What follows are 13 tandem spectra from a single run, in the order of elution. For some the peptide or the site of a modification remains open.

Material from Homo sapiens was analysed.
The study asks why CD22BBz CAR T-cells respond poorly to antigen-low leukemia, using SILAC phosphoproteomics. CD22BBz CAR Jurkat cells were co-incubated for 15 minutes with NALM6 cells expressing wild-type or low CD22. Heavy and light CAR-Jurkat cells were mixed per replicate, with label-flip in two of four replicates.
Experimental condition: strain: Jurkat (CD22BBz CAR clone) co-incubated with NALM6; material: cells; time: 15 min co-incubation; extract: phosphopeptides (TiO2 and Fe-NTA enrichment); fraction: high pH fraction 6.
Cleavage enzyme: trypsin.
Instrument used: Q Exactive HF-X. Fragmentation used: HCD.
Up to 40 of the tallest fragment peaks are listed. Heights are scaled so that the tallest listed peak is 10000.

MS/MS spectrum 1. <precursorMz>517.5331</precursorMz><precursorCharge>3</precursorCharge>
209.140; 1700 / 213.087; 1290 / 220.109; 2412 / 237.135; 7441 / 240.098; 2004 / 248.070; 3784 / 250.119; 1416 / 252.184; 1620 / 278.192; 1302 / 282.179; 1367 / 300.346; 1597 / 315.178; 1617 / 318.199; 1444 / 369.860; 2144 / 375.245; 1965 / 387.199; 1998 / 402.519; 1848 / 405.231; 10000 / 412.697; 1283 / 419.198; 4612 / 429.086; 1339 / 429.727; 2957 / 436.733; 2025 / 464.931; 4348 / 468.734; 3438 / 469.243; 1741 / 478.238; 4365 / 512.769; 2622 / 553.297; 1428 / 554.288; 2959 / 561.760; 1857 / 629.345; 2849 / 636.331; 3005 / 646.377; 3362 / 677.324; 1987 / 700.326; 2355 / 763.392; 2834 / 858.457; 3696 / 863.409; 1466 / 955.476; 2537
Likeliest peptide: SC[Carbamidomethyl]T[Phospho]PS[Phospho]PDQISHR[Label:13C(6)]
Match probability: 0.80
Runners-up: S[Phospho]C[Carbamidomethyl]TPS[Phospho]PDQISHR[Label:13C(6)] 0.15
Species: Homo sapiens
Peak annotations for the leading candidate: 248.07 b(2), 315.18 y(5)-NH3²⁺, 318.20 y(2), 405.23 y(3), 429.09 b(3), 429.73 y(7)²⁺, 512.77 y(9)-H3PO4²⁺, 561.76 y(9)²⁺, 629.35 y(5)-NH3, 646.38 y(5), 858.46 y(7)

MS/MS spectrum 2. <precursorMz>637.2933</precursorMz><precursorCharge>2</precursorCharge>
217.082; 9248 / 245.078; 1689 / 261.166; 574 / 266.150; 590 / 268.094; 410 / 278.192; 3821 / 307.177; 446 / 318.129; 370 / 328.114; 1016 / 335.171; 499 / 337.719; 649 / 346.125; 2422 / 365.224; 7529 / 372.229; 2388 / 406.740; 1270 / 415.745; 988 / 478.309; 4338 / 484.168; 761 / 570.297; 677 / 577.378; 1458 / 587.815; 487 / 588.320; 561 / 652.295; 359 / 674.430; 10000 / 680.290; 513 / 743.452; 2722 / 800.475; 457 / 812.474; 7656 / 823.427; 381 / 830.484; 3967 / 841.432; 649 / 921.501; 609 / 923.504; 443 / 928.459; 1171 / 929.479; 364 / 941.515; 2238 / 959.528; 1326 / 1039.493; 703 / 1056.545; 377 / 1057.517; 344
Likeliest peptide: TDESS[Phospho]PVLSPR[Label:13C(6)]
Match probability: 0.99
PTMs: phosphorylation on S5 and a heavy SILAC label on R11
Error: +2.0 ppm
Species: Homo sapiens
Residues the ladder does not order: T1-D2, P10-R11
Peak annotations: 217.08 b(2), 245.08 int. DE, 261.17 y(2)-NH3, 278.19 y(2), 318.13 a(3), 328.11 b(3)-H2O, 337.72 y(6)²⁺, 346.13 b(3), 365.22 y(3), 372.23 y(7)-H3PO4²⁺, 415.75 y(8)-H3PO4²⁺, 478.31 y(4), 577.38 y(5), 674.43 y(6), 743.45 y(7)-H3PO4, 830.48 y(8)-H3PO4, 841.43 y(7), 928.46 y(8), 959.53 y(9)-H3PO4, 1039.49 y(9)-H2O

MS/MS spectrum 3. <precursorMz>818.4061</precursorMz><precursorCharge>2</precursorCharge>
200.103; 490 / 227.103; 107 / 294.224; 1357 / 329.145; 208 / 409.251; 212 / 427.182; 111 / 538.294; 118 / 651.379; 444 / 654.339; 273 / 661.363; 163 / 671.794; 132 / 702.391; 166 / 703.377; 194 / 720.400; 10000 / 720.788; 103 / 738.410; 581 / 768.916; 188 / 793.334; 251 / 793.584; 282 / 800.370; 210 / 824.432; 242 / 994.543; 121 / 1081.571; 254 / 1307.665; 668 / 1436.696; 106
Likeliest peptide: AQEPESGLSEETQVK[Label:2H(4)]
Match probability: 0.90
PTMs: a SILAC label on K15
Error: +2.4 ppm
Species: Homo sapiens
Residues the ladder does not order: A1-Q2, P4-E5, G7-L8, S9-K15
Peak annotations: 200.10 b(2), 329.15 b(3), 654.34 y(12)²⁺, 824.43 y(7), 994.54 y(9), 1081.57 y(10), 1307.67 y(12), 1436.70 y(13)

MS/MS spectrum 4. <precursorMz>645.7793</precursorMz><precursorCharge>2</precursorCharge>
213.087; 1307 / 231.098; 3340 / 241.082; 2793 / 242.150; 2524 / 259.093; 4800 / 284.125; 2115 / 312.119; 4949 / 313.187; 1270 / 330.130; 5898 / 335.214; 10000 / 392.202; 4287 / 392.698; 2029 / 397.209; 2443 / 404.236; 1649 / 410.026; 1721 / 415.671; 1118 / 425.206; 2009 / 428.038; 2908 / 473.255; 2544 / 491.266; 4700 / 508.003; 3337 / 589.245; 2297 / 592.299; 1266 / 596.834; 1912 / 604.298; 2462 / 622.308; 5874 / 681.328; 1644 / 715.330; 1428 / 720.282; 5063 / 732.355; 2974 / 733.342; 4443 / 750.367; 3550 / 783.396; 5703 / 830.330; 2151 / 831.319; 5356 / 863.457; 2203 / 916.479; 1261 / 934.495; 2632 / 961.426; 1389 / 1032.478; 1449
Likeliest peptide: EEALQMSS[Phospho]PGR[Label:13C(6)]
Match probability: 0.95
PTMs: phosphorylation on S8 and a heavy SILAC label on R11
Error: +1.7 ppm
Species: Homo sapiens
Residues the ladder does not order: L4-Q5, S7-S8, P9-R11
Peak annotations: 231.10 a(2), 241.08 b(2)-H2O, 242.15 int. LQ, 259.09 b(2), 312.12 b(3)-H2O, 313.19 int. ALQ, 330.13 b(3), 335.21 y(3), 404.24 y(4)-H3PO4, 415.67 y(7)-H2O²⁺, 425.21 b(4)-H2O, 491.27 y(5)-H3PO4, 589.25 y(5), 622.31 y(6)-H3PO4, 720.28 y(6), 750.37 y(7)-H3PO4, 830.33 y(7)-H2O, 831.32 y(7)-NH3, 863.46 y(8)-H3PO4, 934.50 y(9)-H3PO4, 961.43 y(8)

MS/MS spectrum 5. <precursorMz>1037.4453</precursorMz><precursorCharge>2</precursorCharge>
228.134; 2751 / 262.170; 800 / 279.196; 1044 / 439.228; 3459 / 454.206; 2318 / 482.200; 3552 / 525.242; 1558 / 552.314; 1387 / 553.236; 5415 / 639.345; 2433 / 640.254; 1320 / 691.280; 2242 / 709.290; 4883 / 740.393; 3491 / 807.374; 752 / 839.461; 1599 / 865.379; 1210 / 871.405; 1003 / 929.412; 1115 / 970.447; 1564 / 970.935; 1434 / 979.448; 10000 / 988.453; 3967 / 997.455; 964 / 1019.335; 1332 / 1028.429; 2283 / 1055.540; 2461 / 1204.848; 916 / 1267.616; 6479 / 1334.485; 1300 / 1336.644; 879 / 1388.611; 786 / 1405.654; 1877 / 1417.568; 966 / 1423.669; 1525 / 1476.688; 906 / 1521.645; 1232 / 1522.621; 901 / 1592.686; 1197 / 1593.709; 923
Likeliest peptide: SEAGHASS[Phospho]PDSEVTSLC[Carbamidomethyl]QK[Label:2H(4)]
Match probability: 0.90
Runners-up: SEAGHAS[Phospho]SPDSEVTSLC[Carbamidomethyl]QK[Label:2H(4)] 0.05
PTMs: phosphorylation on S8, carbamidomethylation on C17 and a SILAC label on K19
Error: +4.8 ppm
Species: Homo sapiens
Residues the ladder does not order: S1-E2, A3-G4, S7-S8, P9-D10, S11-E12, Q18-K19
Peak annotations for the leading candidate: 262.17 y(2)-NH3, 279.20 y(2), 439.23 y(3), 454.21 a(5), 482.20 b(5), 525.24 a(6), 552.31 y(4), 553.24 b(6), 639.35 y(5), 709.29 b(8)-H3PO4, 740.39 y(6), 839.46 y(7), 865.38 y(15)²⁺, 929.41 y(17)²⁺, 988.45 parent-H3PO4²⁺, 1028.43 parent-H2O²⁺, 1055.54 y(9), 1267.62 y(11), 1334.49 b(13), 1336.64 y(12)-H3PO4, 1423.67 y(13)-H3PO4, 1521.65 y(13), 1592.69 y(14)

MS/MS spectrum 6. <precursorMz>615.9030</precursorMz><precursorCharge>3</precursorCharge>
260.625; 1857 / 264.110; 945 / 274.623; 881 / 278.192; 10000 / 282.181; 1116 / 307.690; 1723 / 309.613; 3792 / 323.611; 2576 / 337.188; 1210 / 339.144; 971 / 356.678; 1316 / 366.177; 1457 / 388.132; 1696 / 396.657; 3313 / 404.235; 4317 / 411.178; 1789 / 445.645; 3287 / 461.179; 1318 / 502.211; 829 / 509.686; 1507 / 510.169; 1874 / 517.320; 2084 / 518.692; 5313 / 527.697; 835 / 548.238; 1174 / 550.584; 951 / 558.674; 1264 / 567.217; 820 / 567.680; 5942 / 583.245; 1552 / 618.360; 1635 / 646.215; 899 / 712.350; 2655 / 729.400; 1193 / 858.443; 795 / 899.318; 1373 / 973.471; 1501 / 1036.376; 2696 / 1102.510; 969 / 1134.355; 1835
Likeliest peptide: HGS[Phospho]FHEDEDPIGS[Phospho]PR[Label:13C(6)]
Match probability: 0.99
PTMs: phosphorylation on S3, phosphorylation on S13 and a heavy SILAC label on R15
Error: +0.4 ppm
Species: Homo sapiens
Residues the ladder does not order: H1-H5, P10-I11, G12-S13, P14-R15
Peak annotations: 264.11 b(3)-H3PO4, 274.62 b(5)-H3PO4²⁺, 278.19 y(2), 307.69 y(6)-H3PO4²⁺, 323.61 b(5)²⁺, 339.14 b(6)-H3PO4²⁺, 356.68 y(6)²⁺, 388.13 b(6)²⁺, 396.66 b(7)-H3PO4²⁺, 404.24 y(4)-H3PO4, 411.18 b(4)-H3PO4, 445.65 b(7)²⁺, 461.18 b(8)-H3PO4²⁺, 502.21 y(4), 510.17 b(8)²⁺, 517.32 y(5)-H3PO4, 518.69 b(9)-H3PO4²⁺, 548.24 b(5)-H3PO4, 558.67 b(9)-H2O²⁺, 567.22 b(10)-H3PO4²⁺, 567.68 b(9)²⁺, 583.25 parent-H3PO4³⁺, 646.22 b(5), 712.35 y(6), 729.40 y(7)-H3PO4, 858.44 y(8)-H3PO4, 973.47 y(9)-H3PO4, 1036.38 b(9)-H3PO4, 1102.51 y(10)-H3PO4, 1134.36 b(9)

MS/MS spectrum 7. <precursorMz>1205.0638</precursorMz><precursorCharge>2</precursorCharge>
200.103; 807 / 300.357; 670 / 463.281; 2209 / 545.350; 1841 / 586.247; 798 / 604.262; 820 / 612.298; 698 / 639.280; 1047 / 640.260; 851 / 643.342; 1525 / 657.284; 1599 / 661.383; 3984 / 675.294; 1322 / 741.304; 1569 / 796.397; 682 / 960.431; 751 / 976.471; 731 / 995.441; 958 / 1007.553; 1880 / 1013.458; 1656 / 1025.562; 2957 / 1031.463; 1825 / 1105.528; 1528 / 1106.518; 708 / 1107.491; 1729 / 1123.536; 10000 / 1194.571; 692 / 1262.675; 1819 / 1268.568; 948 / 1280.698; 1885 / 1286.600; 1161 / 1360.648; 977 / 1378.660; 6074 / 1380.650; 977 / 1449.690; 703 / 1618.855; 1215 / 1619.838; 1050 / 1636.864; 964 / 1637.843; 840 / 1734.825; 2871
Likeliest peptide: AQTSTDAPTSAPSAPPST[Phospho]PTPSAGK[Label:2H(4)]
Match probability: 0.60
Runners-up: AQTSTDAPTSAPSAPPS[Phospho]TPTPSAGK[Label:2H(4)] 0.30
Species: Homo sapiens
Peak annotations for the leading candidate: 200.10 b(2), 463.28 y(5), 586.25 b(6)-H2O, 604.26 b(6), 657.28 b(7)-H2O, 661.38 y(7), 675.29 b(7), 960.43 b(10), 1013.46 b(11)-H2O, 1025.56 y(11)-H3PO4, 1031.46 b(11), 1105.53 y(23)²⁺, 1106.52 y(11)-NH3, 1123.54 y(11), 1194.57 y(12), 1268.57 b(14)-H2O, 1280.70 y(14)-H3PO4, 1286.60 b(14), 1360.65 y(14)-H2O, 1378.66 y(14), 1449.69 y(15), 1636.86 y(18)-H3PO4, 1734.83 y(18)

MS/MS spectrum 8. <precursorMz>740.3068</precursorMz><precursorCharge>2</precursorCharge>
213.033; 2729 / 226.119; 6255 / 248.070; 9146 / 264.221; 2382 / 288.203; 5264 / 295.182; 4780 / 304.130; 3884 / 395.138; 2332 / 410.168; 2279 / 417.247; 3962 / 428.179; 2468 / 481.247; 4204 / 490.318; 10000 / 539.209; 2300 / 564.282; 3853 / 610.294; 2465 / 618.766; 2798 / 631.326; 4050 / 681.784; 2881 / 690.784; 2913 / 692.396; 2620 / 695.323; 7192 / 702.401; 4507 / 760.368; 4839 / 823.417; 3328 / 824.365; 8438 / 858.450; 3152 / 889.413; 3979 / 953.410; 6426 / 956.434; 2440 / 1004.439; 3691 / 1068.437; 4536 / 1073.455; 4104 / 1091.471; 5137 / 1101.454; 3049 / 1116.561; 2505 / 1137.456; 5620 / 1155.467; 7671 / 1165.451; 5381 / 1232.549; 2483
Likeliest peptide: SC[Carbamidomethyl]FES[Phospho]SPDPELK[Label:2H(4)]
Match probability: 0.65
Runners-up: SC[Carbamidomethyl]FESS[Phospho]PDPELK[Label:2H(4)] 0.35
Species: Homo sapiens
Peak annotations for the leading candidate: 248.07 b(2), 264.22 y(2), 395.14 b(3), 490.32 y(4), 702.40 y(6), 858.45 y(8)-H3PO4, 956.43 y(8), 1068.44 y(9)-NH3, 1232.55 y(10)

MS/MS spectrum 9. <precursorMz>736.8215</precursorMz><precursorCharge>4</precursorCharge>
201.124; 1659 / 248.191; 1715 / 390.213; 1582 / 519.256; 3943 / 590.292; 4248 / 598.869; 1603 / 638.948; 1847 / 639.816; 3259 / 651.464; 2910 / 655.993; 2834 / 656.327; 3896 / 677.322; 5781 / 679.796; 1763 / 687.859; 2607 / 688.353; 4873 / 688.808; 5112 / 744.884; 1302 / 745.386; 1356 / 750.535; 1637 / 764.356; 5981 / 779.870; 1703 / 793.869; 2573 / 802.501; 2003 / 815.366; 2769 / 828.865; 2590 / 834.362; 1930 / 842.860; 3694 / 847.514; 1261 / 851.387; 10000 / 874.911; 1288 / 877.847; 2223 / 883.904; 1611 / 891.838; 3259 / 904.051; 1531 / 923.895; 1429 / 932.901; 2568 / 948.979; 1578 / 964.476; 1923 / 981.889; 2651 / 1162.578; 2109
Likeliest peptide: LREQGTES[Phospho]RSS[Phospho]T[Phospho]PLPTISSSAENTR
Match probability: 0.15
Runners-up: LREQGTESRS[Phospho]S[Phospho]T[Phospho]PLPTISSSAENTR 0.15; LREQGTES[Phospho]RS[Phospho]ST[Phospho]PLPTISSSAENTR 0.10; LREQGT[Phospho]ESRSS[Phospho]T[Phospho]PLPTISSSAENTR 0.10
Peak annotations for the leading candidate: 201.12 int. IS, 390.21 y(3), 519.26 y(4), 590.29 y(5), 677.32 y(6), 764.36 y(7), 834.36 y(8)-NH3, 842.86 b(14)-H3PO4²⁺, 851.39 y(8), 891.84 b(14)²⁺, 964.48 y(9), 981.89 b(16)-H2O²⁺, 1162.58 y(11)

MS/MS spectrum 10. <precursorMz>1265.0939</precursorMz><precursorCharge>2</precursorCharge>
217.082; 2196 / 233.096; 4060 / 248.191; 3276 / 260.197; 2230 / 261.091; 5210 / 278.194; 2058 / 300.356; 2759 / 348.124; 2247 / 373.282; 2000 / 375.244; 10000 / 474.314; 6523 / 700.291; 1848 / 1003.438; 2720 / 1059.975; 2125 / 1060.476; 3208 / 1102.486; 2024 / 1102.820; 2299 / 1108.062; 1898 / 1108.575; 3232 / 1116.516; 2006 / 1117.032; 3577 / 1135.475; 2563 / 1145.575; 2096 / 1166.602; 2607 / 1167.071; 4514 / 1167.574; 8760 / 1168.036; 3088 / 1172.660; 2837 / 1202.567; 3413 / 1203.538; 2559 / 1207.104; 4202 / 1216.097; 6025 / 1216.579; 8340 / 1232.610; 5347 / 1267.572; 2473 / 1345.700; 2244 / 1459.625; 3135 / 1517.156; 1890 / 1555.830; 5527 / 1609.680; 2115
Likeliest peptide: ESPFSTSAS[Phospho]PLLSGSQHFDVPPR[Label:13C(6)]
Match probability: 0.50
Runners-up: ESPFSTS[Phospho]ASPLLSGSQHFDVPPR[Label:13C(6)] 0.20; ESPFS[Phospho]TSASPLLSGSQHFDVPPR[Label:13C(6)] 0.10; ESPFST[Phospho]SASPLLSGSQHFDVPPR[Label:13C(6)] 0.05
Species: Homo sapiens
Peak annotations for the leading candidate: 217.08 b(2), 278.19 y(2), 375.24 y(3), 474.31 y(4), 1108.06 y(21)-H3PO4²⁺, 1145.58 y(10), 1216.10 parent-H3PO4²⁺, 1232.61 y(11), 1345.70 y(12), 1555.83 y(14)

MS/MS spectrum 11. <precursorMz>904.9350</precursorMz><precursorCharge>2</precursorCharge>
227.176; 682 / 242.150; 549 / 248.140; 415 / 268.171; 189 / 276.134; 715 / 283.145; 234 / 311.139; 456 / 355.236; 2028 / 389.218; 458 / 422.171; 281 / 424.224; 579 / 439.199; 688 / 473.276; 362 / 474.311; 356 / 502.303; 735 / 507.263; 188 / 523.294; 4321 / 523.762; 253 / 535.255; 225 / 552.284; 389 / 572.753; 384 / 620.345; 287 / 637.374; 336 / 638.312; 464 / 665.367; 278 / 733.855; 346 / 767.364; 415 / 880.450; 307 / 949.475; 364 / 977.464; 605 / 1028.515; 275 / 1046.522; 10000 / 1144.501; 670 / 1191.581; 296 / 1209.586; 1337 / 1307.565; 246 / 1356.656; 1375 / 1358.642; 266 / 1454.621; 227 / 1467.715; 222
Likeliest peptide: LLQFYPS[Phospho]LEDPASSR[Label:13C(6)]
Match probability: 0.99
PTMs: phosphorylation on S7 and a heavy SILAC label on R15
Error: +3.6 ppm
Species: Homo sapiens
Residues the ladder does not order: P6-S7, E9-D10, P11-S13, S14-R15
Peak annotations: 227.18 b(2), 242.15 int. LQ, 248.14 int. QF-CO, 268.17 y(2), 276.13 int. QF, 283.15 int. FY-CO, 311.14 int. FY, 355.24 b(3), 389.22 int. LQF, 439.20 int. QFY, 474.31 a(4), 502.30 b(4), 523.29 y(5), 523.76 y(10)-H3PO4²⁺, 552.28 int. LQFY, 572.75 y(10)²⁺, 637.37 a(5), 665.37 b(5), 767.36 y(7), 880.45 y(8), 949.48 y(9)-H3PO4, 1046.52 y(10)-H3PO4, 1144.50 y(10), 1209.59 y(11)-H3PO4, 1307.57 y(11), 1356.66 y(12)-H3PO4, 1454.62 y(12)

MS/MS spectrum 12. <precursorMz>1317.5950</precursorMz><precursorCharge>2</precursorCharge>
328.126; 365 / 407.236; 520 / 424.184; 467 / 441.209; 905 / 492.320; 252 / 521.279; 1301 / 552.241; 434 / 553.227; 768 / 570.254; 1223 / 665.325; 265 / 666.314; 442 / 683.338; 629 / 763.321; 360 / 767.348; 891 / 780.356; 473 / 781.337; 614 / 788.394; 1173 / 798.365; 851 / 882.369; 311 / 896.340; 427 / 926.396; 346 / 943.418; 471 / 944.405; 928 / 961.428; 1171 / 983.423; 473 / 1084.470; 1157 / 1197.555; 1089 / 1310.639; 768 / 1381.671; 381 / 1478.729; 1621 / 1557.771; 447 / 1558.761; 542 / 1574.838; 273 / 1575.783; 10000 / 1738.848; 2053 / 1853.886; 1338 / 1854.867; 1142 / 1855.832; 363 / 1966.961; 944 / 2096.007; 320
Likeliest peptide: S[Phospho]GSNLELDYPPALLTTDMDNPER[Label:13C(6)]
Match probability: 0.55
Runners-up: SGS[Phospho]NLELDYPPALLTTDMDNPER[Label:13C(6)] 0.45
Species: Homo sapiens
Peak annotations for the leading candidate: 328.13 b(4)-H3PO4, 407.24 y(3), 441.21 b(5)-H3PO4, 492.32 int. PPALL, 521.28 y(4), 570.25 b(6)-H3PO4, 683.34 b(7)-H3PO4, 767.35 y(6), 788.39 y(14)²⁺, 798.37 b(8)-H3PO4, 882.37 y(7), 896.34 b(8), 961.43 b(9)-H3PO4, 983.42 y(8), 1084.47 y(9), 1197.56 y(10), 1310.64 y(11), 1381.67 y(12), 1478.73 y(13), 1557.77 y(14)-H2O, 1558.76 y(14)-NH3, 1575.78 y(14), 1738.85 y(15), 1853.89 y(16), 1966.96 y(17), 2096.01 y(18)

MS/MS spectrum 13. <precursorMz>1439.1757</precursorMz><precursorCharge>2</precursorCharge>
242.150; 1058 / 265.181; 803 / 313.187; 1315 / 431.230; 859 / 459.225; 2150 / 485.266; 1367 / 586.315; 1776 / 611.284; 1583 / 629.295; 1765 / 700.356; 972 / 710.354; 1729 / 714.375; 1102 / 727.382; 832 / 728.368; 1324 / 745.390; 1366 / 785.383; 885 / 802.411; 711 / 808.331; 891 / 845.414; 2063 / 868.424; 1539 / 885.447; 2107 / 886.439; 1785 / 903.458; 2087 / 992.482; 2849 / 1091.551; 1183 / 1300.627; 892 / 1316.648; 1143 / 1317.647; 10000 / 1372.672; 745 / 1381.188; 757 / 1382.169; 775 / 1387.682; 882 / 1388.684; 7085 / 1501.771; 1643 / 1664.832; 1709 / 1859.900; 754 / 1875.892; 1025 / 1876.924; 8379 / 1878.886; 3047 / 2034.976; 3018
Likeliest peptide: QLAYS[Phospho]TVGTPDYIAPEVFMQTGYNK[Label:2H(4)]
Match probability: 0.65
Runners-up: QLAYST[Phospho]VGTPDYIAPEVFMQTGYNK[Label:2H(4)] 0.35
Species: Homo sapiens
Peak annotations for the leading candidate: 242.15 b(2), 265.18 y(2), 313.19 b(3), 459.23 b(4)-NH3, 485.27 y(4), 586.32 y(5), 714.38 y(6), 745.39 b(7)-H3PO4, 802.41 b(8)-H3PO4, 845.41 y(7), 903.46 b(9)-H3PO4, 992.48 y(8), 1091.55 y(9), 1300.63 y(11)-NH3, 1317.65 y(11), 1388.68 y(12), 1501.77 y(13), 1664.83 y(14), 1859.90 y(16)-NH3, 1876.92 y(16), 2034.98 y(18)